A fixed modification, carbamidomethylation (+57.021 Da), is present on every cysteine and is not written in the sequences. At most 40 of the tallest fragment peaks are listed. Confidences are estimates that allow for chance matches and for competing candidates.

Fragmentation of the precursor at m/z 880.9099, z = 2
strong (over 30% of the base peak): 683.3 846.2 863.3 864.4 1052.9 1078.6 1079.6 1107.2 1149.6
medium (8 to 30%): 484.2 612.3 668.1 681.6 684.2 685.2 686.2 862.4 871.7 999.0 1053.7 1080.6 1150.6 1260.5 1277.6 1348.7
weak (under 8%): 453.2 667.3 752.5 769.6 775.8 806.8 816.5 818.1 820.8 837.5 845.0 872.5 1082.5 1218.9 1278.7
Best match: PADEAQAPTQAEVYDR
Certainty: 90%
Mods: none
Elemental formula: C74H113N21O29
Precursor mass error: +2.2 ppm
Share of listed intensity explained: 54%
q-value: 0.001
Identified fragments:
y3+	453.2
y6+	752.5
y9+	1078.6
y10+	1149.6
y11+	1277.6
y12+	1348.7
b5+	484.2
b6+	612.3
b7+	683.3
y7-H2O+	862.4
y11-NH3+	1260.5
b9-NH3+	864.4
b9-H2O+ or y7-NH3+	863.3
p-H2O++	871.7
b7+ isotope	684.2
y9+ isotope	1079.6
y10+ isotope	1150.6
y11+ isotope	1278.7

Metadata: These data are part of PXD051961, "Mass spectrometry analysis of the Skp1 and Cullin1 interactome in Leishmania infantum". The sample was prepared from Leishmania infantum. Sample conditions: material: promastigote cells; genotype: parental Cas9 T7 (untagged control); treatment: anti-myc pull-down, no bait (control); extract: anti-myc immunoprecipitate, on-bead tryptic digest. Proteolysis: trypsin. MS/MS on LTQ Orbitrap Velos, fragmentation by CID. Fragments were measured at unit resolution, so match them within 0.5 m/z.